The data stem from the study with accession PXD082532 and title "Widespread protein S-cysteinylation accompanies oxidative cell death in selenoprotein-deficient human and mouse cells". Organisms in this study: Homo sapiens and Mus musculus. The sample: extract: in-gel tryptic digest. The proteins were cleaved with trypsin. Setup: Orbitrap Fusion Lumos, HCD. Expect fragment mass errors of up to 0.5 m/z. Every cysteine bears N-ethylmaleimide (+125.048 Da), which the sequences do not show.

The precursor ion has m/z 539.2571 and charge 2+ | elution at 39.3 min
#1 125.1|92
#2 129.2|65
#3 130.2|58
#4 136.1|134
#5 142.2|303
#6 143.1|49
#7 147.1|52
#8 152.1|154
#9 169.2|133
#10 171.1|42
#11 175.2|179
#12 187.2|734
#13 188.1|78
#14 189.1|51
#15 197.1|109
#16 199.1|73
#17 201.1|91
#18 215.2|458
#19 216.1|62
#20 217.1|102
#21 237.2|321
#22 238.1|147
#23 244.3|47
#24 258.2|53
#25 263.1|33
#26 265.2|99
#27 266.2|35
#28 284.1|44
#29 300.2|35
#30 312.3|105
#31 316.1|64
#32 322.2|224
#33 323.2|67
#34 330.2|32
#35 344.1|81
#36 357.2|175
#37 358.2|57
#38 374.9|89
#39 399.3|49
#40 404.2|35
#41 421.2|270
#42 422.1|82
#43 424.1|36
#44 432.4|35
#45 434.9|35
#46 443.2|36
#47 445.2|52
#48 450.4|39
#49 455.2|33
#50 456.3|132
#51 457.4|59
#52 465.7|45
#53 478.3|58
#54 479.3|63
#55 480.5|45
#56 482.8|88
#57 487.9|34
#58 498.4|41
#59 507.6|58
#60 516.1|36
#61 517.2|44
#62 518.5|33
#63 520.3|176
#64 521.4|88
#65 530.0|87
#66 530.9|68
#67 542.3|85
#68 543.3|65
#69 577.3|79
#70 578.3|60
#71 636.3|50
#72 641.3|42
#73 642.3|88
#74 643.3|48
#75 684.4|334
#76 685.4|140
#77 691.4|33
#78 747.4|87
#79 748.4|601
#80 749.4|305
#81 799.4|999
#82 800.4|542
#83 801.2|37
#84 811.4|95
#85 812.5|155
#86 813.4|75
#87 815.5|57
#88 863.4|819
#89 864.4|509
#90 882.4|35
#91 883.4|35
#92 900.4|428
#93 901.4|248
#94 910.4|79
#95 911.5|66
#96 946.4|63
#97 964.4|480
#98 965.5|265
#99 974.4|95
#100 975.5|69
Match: LTDCVVM[Oxidation]R (prob. 99%)
Modified residues: oxidation on M7
Elemental formula: C44H76N12O15S2
Theoretical neutral mass: 1076.4995 Da
Annotated peaks: 175.2 y(1), 187.2 a(2), 197.1 b(2)-18, 215.2 b(2), 312.3 b(3)-18, 322.2 y(2), 330.2 b(3), 374.9 y(5)^2, 421.2 y(3), 422.1 y(3) M+1, 482.8 y(7)^2, 520.3 y(4), 748.4 y(5), 749.4 y(5) M+1, 863.4 y(6), 864.4 y(6) M+1, 946.4 y(7)-18, 964.4 y(7), 965.5 y(7) M+1